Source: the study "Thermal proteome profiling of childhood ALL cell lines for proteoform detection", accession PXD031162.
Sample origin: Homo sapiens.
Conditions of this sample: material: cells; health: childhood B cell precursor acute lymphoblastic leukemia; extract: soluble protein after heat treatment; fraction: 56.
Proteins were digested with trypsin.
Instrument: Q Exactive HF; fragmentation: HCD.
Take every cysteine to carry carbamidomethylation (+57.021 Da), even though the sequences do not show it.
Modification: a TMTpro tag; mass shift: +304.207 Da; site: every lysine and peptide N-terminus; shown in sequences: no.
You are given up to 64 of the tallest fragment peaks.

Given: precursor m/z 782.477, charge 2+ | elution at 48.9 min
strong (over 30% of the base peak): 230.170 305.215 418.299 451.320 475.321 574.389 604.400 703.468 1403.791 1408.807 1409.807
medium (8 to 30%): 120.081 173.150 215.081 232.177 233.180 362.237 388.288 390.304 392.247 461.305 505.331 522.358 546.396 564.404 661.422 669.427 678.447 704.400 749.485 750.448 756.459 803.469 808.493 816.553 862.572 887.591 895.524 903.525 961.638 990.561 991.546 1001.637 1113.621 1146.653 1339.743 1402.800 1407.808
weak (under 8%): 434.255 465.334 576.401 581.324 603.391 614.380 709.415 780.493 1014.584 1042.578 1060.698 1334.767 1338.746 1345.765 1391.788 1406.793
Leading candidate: LGVSFSFAK (0.99)
Theoretical neutral mass: 1562.9318 Da
From protein: G patch domain-containing protein 8 (GPATCH8, Q9UKJ3)
Taxon: Homo sapiens
Observed mass: 1562.939 Da
Order taken from the database: none
Assignments: 120.081 (F immonium), 305.215 (cleaved tag), 390.304 (a1), 418.299 (b1), 451.320 (y1), 475.321 (b2), 505.331 (y2-NH3), 522.358 (y2), 546.396 (a3), 574.389 (b3), 661.422 (b4), 669.427 (y3), 756.459 (y4), 780.493 (a5), 808.493 (b5), 895.524 (b6), 903.525 (y5), 990.561 (y6), 1113.621 (b8), 1146.653 (y8)